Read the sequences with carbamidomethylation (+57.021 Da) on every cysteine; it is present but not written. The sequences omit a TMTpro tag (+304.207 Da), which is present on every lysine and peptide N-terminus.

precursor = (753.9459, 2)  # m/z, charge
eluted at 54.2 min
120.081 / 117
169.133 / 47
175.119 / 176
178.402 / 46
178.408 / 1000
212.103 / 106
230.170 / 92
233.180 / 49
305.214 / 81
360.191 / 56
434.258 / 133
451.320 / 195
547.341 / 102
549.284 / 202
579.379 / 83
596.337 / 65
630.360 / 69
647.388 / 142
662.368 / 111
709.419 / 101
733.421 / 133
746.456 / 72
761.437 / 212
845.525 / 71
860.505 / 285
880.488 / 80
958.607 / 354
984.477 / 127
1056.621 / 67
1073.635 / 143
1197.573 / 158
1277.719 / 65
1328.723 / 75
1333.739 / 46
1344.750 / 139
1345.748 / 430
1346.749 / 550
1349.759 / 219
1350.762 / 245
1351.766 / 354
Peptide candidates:
1) EDIVVPVYLR | 0.99
Modified residues: only the fixed ones
Formula: C64[13C]7H116N14[15N]2O19
Backbone bonds with an ion: 7 of 9
Protein's organism: Homo sapiens
Precursor neutral mass: 1505.877 Da
Peak labels:
  958.607 y(8)
  860.505 b(5)
  761.437 b(4)
  549.284 b(2)
  175.119 y(1)
  1073.635 y(9)
  647.388 y(5)
  434.258 b(1)
  662.368 b(3)
  305.214 intact tag
  746.456 y(6)
  845.525 y(7)
  630.360 y(5)-NH3
  1056.621 b(7)
  360.191 int PVY

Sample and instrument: The sample was sourced from Homo sapiens. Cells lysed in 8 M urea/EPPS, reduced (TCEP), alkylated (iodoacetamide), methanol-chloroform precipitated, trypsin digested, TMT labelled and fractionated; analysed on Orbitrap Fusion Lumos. enzyme=trypsin. Which instrument and fragmentation? Orbitrap Fusion Lumos and HCD.